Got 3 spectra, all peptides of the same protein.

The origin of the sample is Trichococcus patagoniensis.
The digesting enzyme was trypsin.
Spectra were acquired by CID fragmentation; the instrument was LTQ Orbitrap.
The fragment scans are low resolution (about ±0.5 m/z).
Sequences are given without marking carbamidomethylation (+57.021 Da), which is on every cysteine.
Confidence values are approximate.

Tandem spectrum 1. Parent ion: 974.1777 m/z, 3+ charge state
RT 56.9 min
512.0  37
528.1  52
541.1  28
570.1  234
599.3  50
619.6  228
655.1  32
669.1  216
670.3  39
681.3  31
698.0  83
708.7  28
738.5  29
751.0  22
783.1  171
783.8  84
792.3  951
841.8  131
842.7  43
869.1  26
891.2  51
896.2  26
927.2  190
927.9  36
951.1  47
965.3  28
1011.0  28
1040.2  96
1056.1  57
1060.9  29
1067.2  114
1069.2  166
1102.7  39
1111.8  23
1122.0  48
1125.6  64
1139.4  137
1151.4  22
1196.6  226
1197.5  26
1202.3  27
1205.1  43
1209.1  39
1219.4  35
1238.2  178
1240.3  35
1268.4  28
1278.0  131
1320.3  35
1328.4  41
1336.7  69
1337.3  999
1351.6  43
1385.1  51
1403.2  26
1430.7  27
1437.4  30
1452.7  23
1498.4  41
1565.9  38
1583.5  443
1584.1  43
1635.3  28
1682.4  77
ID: QGAIAAGEPMNVVVPTGNFGNILAAYFAK (prob. 0.99)
Fragment ions:
m/z 1337.3: b14
m/z 792.3: y15++
m/z 1583.5: y15
m/z 570.1: b12++
m/z 619.6: b13++
m/z 1196.6: b25++ or y23-NH3++
m/z 669.1: b14++
m/z 927.2: b19++
m/z 1238.2: b13
m/z 783.1: y7
m/z 1069.2: b22++
m/z 1139.4: b12
m/z 841.8: y16++
m/z 1067.2: y10
m/z 1040.2: b11
m/z 783.8: y15-NH3++ or y15-H2O++
m/z 698.0: b8
m/z 1682.4: y16
m/z 528.1: y4
m/z 891.2: y17++
m/z 1328.4: y12
m/z 512.0: b6
m/z 1240.3: y24++
m/z 896.2: y8
m/z 1111.8: y21++

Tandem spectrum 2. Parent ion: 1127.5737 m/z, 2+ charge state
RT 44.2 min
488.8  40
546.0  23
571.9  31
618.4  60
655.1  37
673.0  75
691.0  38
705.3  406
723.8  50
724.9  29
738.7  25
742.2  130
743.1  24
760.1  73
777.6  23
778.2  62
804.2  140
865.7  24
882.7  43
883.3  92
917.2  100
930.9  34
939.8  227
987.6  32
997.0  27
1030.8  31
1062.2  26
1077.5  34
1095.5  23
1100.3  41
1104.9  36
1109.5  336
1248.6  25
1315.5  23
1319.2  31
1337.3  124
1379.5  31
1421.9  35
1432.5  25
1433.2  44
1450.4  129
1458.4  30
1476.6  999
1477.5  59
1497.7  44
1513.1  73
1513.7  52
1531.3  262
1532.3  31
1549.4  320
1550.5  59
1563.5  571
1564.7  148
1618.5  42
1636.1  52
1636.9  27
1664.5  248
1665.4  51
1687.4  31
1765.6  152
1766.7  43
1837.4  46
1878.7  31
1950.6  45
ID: DFILTTSPSM(+15.99)DILVSSNLER (prob. 0.99)
Fragment ions:
m/z 1476.6: y13
m/z 1563.5: y14
m/z 705.3: y6
m/z 1109.5: b10
m/z 1549.4: b14
m/z 1664.5: y15
m/z 939.8: y17++
m/z 1765.6: y16
m/z 804.2: y7
m/z 1450.4: b13
m/z 1337.3: b12
m/z 917.2: y8
m/z 883.3: y16++
m/z 760.1: b7-H2O
m/z 778.2: b7
m/z 1550.5: b14 isotope
m/z 1477.5: y13 isotope
m/z 1665.4: y15 isotope
m/z 1950.6: b18
m/z 1766.7: y16 isotope
m/z 1618.5: b15-H2O
m/z 691.0: b6
m/z 1379.5: y12
m/z 1878.7: y17
m/z 1458.4: y13-H2O
m/z 1432.5: b13-H2O
m/z 738.7: y13++

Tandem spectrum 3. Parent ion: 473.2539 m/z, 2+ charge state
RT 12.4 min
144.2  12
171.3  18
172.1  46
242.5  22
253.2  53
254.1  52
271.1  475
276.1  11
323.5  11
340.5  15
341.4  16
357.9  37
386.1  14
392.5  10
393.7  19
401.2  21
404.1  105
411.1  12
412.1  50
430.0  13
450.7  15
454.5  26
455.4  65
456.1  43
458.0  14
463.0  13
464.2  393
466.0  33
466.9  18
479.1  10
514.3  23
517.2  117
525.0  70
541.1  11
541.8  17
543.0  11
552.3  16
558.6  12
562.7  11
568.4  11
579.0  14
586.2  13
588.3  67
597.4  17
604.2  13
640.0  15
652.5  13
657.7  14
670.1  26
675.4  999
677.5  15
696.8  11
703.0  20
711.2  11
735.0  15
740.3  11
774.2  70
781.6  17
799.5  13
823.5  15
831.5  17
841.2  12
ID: NGVSAIQEK (prob. 0.99)
Fragment ions:
m/z 675.4: y6
m/z 271.1: b3
m/z 464.2: precursor-H2O++
m/z 517.2: y4
m/z 404.1: y3
m/z 774.2: y7
m/z 588.3: y5
m/z 253.2: b3-H2O
m/z 412.1: b5-NH3
m/z 172.1: b2
m/z 514.3: a6
m/z 401.2: a5

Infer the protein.
Threonine synthase (C8U37_11926, A0A2T5IDU3).

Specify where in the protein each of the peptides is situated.
NGVSAIQEK (168-176), QGAIAAGEPMNVVVPTGNFGNILAAYFAK (250-278), DFILTTSPSMDILVSSNLER (311-330).

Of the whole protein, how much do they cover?
12% (58 of 495 residues).